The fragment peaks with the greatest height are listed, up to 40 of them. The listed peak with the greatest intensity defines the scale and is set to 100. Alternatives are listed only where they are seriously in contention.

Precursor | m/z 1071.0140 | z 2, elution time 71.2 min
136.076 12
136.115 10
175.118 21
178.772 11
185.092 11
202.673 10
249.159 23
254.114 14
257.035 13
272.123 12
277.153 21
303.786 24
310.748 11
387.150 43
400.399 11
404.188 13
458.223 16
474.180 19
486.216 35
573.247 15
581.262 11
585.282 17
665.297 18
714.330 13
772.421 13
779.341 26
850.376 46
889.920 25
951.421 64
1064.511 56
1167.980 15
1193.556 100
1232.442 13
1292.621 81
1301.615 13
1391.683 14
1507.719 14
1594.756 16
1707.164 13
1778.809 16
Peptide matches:
#1 LYSPSSDVVELTANNFNDR (99%)
Elemental formula: C92H141N25O34; Theoretical neutral mass: 2140.0073 Da; Mass error: +2.9 ppm; Explained intensity: 67%; Backbone bonds with an ion: 11 of 18; Protein: protein disulfide-isomerase (LOC116298807, A0A6P8I3T1); Termini: one end was not made by the enzyme
Marked peaks: 1193.56: y10; 1292.62: y11; 951.42: y8; 1064.51: y9; 850.38: y7; 387.15: int(PSSD); 486.22: int(PSSDV); 779.34: y6; 249.16: a2; 277.15: b2; 175.12: y1; 665.30: y5; 585.28: int(PSSDVV); 254.11: int(SPS-H2O); 1391.68: y12; 404.19: y3; 272.12: int(SPS); 136.08: imm. Y; 185.09: int(SP)

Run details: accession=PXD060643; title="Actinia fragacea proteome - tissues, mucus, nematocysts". The sample derives from Actinia fragacea. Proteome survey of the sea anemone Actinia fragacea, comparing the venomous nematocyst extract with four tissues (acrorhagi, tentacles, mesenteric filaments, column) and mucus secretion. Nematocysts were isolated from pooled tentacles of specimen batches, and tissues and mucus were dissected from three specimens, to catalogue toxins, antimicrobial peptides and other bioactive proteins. Recorded for this sample: material: nematocysts; extract: SDT buffer protein extract, trypsin digest. The peptides come from proteins digested with trypsin. The mass spectrometer used for acquisition was Q Exactive HF.